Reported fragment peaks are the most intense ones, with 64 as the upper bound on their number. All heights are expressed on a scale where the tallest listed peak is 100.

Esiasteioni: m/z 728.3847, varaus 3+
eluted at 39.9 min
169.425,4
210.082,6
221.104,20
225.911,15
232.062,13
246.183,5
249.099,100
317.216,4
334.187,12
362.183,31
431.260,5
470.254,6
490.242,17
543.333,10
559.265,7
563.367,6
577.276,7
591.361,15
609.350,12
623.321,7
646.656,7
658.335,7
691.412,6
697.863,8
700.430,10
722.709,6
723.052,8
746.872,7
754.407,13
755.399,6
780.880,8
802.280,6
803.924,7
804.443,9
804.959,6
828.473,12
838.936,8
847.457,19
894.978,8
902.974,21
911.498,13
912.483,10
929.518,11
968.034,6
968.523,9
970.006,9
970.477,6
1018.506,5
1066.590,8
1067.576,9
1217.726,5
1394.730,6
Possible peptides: {"(pyro)-QHIQSVLDNVHTHFINAVK": 0.99}
Monoisotopic mass: 2182.1283 Da
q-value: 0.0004
Precursor neutral mass: 2182.132 Da
What each peak is: 246.183 = y2; 317.216 = y3; 431.260 = y4; 691.412 = y6; 828.473 = y7; 929.518 = y8; 1066.590 = y9; 1394.730 = y12; 697.863 = y12^2+; 754.407 = y13^2+; 803.924 = y14^2+; 847.457 = y15^2+; 911.498 = y16^2+; 968.034 = y17^2+; 249.099 = b2; 362.183 = b3; 490.242 = b4; 577.276 = b5; 1018.506 = b9; 746.872 = b13^2+; 912.483 = y8-17; 838.936 = y15-17^2+; 902.974 = y16-17^2+; 559.265 = b5-18; 658.335 = b6-18; 221.104 = a2; 334.187 = a3; 722.709 = p-17^3+

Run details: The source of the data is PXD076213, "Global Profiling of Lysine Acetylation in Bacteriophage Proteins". Digestion: trypsin. The instrument in this experiment was Q Exactive HF; ions were fragmented by HCD.